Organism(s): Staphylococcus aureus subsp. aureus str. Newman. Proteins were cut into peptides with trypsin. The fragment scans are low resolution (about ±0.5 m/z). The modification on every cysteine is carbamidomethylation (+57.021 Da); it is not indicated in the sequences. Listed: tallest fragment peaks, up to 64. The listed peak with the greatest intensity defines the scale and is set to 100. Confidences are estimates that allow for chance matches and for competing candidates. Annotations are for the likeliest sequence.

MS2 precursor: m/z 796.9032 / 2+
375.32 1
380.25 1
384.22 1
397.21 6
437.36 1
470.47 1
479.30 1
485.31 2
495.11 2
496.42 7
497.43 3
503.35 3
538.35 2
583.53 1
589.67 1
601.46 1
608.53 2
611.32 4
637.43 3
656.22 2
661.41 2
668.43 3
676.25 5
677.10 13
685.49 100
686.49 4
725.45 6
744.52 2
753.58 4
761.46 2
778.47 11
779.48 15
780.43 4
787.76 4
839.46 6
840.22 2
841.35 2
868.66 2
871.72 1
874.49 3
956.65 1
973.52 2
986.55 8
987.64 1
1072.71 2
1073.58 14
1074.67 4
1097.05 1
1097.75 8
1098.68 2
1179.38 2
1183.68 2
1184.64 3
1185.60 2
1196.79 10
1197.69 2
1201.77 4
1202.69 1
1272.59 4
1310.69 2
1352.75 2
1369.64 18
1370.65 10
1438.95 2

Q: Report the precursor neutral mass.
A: A neutral mass of 1591.792 Da follows from (m/z − 1.00728) × 2.

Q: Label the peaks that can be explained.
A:
y3 397.21
y4 496.42
y5 611.32
y6 725.45
y7 839.46
y8 986.55
y9 1073.58
y10 1201.77
y11 1272.59
y12 1369.64
y12(2+) 685.49
y13(2+) 753.58
b10 1097.75
b11 1196.79
b12 1310.69
y10-NH3 1184.64
y13-H2O(2+) 744.52
b5-NH3 503.35
y4 13C 497.43
y8 13C 987.64
y9 13C 1074.67
b10 13C 1098.68
y10-NH3 13C 1185.60
b11 13C 1197.69
y10 13C 1202.69
y12 13C 1370.65

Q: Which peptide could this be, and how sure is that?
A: SK[+8.0142]PAQSFNNDVNQK[+8.0142] [almost certain, 99%]

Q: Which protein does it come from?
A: N-acetylmuramoyl-L-alanine amidase domain protein (NWMN_2543, A0A0H3KJ61), residues 276 to 289.

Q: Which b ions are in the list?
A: b10, b11 and b12.

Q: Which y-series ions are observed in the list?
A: y3, y4, y5, y6, y7, y8, y9, y10, y11, y12 and y13.

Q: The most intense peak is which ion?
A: The peak at m/z 685.49 belongs to y12(2+), i.e. the last 12 residues (PAQSFNNDVNQK), charge 2+.